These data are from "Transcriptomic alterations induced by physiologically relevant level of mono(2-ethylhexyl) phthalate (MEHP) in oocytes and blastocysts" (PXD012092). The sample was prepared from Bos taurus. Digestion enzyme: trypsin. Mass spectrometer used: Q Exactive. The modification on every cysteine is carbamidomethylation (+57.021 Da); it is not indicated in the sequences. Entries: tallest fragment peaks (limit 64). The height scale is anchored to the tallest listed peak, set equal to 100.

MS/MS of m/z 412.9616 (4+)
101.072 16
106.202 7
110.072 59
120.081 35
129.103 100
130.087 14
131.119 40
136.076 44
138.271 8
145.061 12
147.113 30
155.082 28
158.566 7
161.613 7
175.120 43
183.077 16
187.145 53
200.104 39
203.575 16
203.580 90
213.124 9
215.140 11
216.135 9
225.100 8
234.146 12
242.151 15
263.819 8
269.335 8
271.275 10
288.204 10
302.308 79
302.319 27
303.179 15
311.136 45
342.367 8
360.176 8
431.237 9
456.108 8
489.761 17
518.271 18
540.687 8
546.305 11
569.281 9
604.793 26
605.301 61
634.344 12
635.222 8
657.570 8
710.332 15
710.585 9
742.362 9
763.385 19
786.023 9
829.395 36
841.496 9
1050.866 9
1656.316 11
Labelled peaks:
- 175.120: y1
- 303.179: y2
- 431.237: y3
- 518.271: y4
- 605.301: y5
- 742.362: y6
- 829.395: y7
- 604.793: y10^2
- 242.151: b2
- 101.072: imm. Q
- 110.072: imm. H
Proposed peptide: LQAQLEHSHSSQQR
Assignment confidence: confident, 99%
Close rivals: none found
Modifications: none
Precursor mass error: +5.8 ppm
Explained intensity: 24%
Bonds covered: 9 of 13
From protein: Golgin A3 (GOLGA3, A0AAA9SFD3)